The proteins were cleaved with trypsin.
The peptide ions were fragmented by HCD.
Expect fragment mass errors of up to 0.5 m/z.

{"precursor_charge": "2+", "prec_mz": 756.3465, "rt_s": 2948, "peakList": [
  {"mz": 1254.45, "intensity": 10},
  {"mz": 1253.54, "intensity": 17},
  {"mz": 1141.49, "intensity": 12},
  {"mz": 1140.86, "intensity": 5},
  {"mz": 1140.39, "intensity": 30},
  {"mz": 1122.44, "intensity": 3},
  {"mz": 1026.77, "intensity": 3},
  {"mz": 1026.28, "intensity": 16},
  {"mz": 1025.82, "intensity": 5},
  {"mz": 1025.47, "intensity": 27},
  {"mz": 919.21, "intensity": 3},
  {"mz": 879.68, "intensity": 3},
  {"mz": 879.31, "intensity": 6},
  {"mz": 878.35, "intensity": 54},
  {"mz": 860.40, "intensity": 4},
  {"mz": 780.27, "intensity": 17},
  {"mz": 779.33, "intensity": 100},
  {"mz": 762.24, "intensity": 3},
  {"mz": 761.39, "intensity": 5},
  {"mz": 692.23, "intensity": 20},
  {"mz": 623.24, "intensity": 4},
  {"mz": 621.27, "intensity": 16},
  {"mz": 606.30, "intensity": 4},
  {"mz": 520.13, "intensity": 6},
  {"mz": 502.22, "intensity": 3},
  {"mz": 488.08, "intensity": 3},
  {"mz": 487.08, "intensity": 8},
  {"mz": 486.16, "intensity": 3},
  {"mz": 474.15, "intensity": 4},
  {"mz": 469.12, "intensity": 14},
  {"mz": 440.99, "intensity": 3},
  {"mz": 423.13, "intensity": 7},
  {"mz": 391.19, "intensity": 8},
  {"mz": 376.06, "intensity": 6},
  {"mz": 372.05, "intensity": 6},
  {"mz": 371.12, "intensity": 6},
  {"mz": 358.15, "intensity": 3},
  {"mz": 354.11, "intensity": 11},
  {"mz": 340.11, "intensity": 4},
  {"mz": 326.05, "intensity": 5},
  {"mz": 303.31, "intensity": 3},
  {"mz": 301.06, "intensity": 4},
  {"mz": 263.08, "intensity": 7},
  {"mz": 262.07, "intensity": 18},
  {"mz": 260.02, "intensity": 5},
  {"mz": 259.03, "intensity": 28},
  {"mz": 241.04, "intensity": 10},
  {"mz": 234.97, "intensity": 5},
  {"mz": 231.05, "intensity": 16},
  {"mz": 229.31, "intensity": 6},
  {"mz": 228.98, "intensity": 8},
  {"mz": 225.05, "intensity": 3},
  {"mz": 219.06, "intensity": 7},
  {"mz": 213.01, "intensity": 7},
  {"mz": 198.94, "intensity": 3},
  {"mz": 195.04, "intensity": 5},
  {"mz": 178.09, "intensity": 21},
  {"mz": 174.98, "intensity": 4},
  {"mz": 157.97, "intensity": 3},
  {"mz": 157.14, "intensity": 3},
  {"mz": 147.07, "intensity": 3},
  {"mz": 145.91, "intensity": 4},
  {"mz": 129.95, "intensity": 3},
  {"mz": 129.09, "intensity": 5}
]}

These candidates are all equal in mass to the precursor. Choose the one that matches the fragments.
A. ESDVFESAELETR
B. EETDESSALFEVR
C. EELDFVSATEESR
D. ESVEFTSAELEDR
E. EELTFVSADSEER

Candidate C: EELDFVSATEESR.

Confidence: 0.99
Fragment matches: 779.33 is y7 | 878.35 is y8 | 1140.39 is y10 | 259.03 is b2 | 1025.47 is y9 | 692.23 is y6 | 262.07 is y2 | 780.27 is y7 iso1 | 1253.54 is y11 | 231.05 is a2 | 621.27 is y5 | 469.12 is b4-H2O | 354.11 is b3-H2O | 1254.45 is y11 iso1 | 241.04 is b2-H2O | 391.19 is y3 | 487.08 is b4 | 879.31 is y8 iso1 | 520.13 is y4 | 174.98 is y1 | 606.30 is a5 | 860.40 is y8-H2O | 1122.44 is y10-H2O | 157.14 is y1-H2O | 488.08 is b4 iso1 | 502.22 is y4-H2O